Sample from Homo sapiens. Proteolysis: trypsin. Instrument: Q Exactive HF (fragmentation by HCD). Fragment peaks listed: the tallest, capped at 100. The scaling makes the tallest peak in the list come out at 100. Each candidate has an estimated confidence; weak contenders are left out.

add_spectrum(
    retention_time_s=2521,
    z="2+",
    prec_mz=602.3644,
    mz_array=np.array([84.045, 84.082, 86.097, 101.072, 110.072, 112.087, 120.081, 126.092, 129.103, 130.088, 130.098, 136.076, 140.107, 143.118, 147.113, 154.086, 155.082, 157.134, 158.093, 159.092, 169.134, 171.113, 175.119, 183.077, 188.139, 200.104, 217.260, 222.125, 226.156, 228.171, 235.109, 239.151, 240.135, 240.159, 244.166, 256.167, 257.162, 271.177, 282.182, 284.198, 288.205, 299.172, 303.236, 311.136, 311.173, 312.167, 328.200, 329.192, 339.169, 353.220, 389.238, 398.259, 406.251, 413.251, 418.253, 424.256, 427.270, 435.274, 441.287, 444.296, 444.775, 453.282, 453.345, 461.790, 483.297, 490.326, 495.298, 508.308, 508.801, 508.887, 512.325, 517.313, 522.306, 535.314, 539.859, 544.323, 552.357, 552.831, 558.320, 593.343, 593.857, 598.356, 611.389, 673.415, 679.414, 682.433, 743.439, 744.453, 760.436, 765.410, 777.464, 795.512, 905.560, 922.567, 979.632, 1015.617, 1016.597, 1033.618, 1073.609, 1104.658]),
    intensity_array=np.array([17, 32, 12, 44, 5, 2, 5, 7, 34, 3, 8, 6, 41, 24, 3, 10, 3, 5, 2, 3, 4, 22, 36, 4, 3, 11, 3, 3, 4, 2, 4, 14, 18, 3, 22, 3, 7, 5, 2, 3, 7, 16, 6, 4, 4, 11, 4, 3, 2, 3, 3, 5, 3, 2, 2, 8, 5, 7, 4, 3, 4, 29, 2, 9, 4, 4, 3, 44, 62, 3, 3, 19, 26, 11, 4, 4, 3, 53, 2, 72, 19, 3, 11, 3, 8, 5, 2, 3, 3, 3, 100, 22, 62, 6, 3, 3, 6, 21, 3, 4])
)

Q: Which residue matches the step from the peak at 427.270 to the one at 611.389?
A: A gap of 184.119 fits lysine (K) with propionylation, residue mass 184.121.

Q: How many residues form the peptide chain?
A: The peptide has 10 residues.

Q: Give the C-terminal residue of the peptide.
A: Arginine, i.e. R.

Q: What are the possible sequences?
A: VAQKK[Propionyl]ASFLR - probable

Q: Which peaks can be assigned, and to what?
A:
- 175.12: y1
- 288.21: y2
- 435.27: y3
- 522.31: y4
- 593.34: y5
- 777.46: y6
- 389.24: y6++
- 905.56: y7
- 453.28: y7++
- 1033.62: y8
- 517.31: y8++
- 1104.66: y9
- 552.83: y9++
- 171.11: b2
- 299.17: b3
- 427.27: b4
- 611.39: b5
- 682.43: b6
- 158.09: y1-NH3
- 760.44: y6-NH3
- 444.78: y7-NH3++
- 1015.62: y8-H2O
- 1016.60: y8-NH3
- 508.31: y8-H2O++
- 508.80: y8-NH3++
- 544.32: y9-NH3++
- 143.12: a2
- 271.18: a3
- 593.86: precursor-NH3++
- 200.10: int AQ
- 228.17: int K[Propionyl]A-CO
- 235.11: int SF
- 256.17: int K[Propionyl]A
- 257.16: int QK
- 328.20: int AQK
- 84.05: imm Q-NH3
- 84.08: imm K-NH3
- 86.10: imm L/I
- 101.07: imm Q
- 112.09: imm R-NH3
- 120.08: imm F

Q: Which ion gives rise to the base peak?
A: At m/z 777.464: y6, corresponding to the last 6 residues (KASFLR), charge 1+.

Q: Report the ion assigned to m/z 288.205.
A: The m/z 288.205 peak is y2, meaning the last 2 residues (LR), charge 1+.